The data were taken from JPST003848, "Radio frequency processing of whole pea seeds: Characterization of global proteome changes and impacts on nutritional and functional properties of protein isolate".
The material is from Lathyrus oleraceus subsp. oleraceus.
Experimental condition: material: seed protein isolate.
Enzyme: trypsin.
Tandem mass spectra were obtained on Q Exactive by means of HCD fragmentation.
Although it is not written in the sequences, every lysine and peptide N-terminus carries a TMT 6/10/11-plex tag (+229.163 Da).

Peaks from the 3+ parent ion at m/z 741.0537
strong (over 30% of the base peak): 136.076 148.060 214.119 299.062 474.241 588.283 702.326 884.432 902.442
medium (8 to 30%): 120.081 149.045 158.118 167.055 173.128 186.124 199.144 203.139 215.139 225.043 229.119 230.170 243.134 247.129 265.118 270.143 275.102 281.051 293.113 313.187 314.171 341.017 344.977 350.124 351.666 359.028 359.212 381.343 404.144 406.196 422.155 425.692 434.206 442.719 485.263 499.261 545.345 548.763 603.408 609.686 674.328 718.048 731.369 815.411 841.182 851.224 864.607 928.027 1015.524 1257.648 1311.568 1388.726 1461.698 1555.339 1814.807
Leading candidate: EDNNLSLIEYELVNVVE
ID confidence: confident
Mods: only the fixed ones
Elemental formula: C95[13C]4H158N21[15N]O35
Theoretical neutral mass: 2220.1364 Da
Precursor mass error: +1.3 ppm
Share of listed intensity explained: 44%
Bonds covered: 10 of 16
From protein: Single-stranded DNA binding protein Ssb-like OB fold domain-containing protein (KIW84_043703, A0A9D4XED1)
Location: 120-136
Neutral mass: 2220.139 Da
Order taken from the database: I8-E9, Y10-V15
Explained peaks:
immonium Y	136.076
y1+	148.060
y2-H2O+	229.119
cleaved tag	230.170
y2+	247.129
int VNV	313.187
b1+	359.212
int EYE-H2O	404.144
int IEY	406.196
int EYE	422.155
b2+	474.241
b3+	588.283
a4+	674.328
b4+	702.326
b5+	815.411
b6-H2O+	884.432
b6+	902.442
b7+	1015.524
b9+	1257.648
y12-H2O+	1388.726